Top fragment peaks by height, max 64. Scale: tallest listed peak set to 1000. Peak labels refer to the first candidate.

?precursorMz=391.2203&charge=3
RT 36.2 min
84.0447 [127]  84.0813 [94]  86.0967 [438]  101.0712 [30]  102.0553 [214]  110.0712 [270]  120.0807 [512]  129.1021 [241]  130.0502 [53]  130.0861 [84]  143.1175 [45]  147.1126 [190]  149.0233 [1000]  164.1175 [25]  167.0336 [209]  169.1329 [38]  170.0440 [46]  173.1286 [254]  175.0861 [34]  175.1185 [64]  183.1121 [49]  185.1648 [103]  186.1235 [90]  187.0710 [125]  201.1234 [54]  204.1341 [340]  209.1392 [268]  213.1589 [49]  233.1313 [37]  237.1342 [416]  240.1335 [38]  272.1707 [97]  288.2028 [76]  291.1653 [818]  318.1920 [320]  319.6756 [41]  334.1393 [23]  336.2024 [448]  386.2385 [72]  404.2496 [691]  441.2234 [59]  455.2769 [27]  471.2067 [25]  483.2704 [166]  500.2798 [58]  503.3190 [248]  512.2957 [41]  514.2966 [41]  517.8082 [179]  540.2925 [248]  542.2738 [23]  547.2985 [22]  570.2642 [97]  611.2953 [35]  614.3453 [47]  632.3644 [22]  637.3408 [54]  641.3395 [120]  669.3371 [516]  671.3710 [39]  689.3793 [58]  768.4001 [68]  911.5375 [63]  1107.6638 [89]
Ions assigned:
mz,ion
147.1126,y1+ +K
204.1341,y2+ +G
291.1653,y3+ +S
404.2496,y4+ +L
503.3190,y5+ +V
632.3644,y6+ +E
689.3793,y7+ +G
237.1342,b2+ +HV
336.2024,b3+ +V
483.2704,b4+ +F
540.2925,b5+ +G
669.3371,b6+ +E
768.4001,b7+ +V
129.1021,y1-H2O+
130.0861,y1-NH3+
186.1235,y2-H2O+
386.2385,y4-H2O+
614.3453,y6-H2O+
671.3710,y7-H2O+
318.1920,b3-H2O+
233.1313,b4-H2O++
209.1392,a2+
455.2769,a4+
512.2957,a5+
641.3395,a6+
173.1286,internal-LS-CO
183.1121,internal-LS-H2O
185.1648,internal-VL-CO
187.0710,internal-GE
201.1234,internal-LS
213.1589,internal-VL
334.1393,internal-FGE
84.0447,E-H2O immonium
84.0813,K-NH3 immonium
86.0967,L/I immonium
102.0553,E immonium
110.0712,H immonium
120.0807,F immonium
Assignment: HVVFGEVLSGK
Assignment confidence: near certain
Mods: none
Formula: C54H86N14O15
Theoretical neutral mass: 1170.6397 Da
Explained intensity: 76%
Protein: peptidylprolyl isomerase (SMACR_06278, A0A8S9A301)
Protein positions: 141-151
Organism: Sordaria macrospora

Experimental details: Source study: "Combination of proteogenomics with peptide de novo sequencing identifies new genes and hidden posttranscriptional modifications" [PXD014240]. Biological source: Sordaria macrospora. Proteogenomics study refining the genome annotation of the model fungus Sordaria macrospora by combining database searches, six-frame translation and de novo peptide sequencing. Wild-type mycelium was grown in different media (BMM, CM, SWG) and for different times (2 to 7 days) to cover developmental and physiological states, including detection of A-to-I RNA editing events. The sample: strain: R19027 (wild type); genotype: wild type; genome: PRJNA391581; material: mycelium; time: 7 days; medium: BMM liquid medium; method: trypsin digestion, pH 8. Proteins were cut into peptides with trypsin.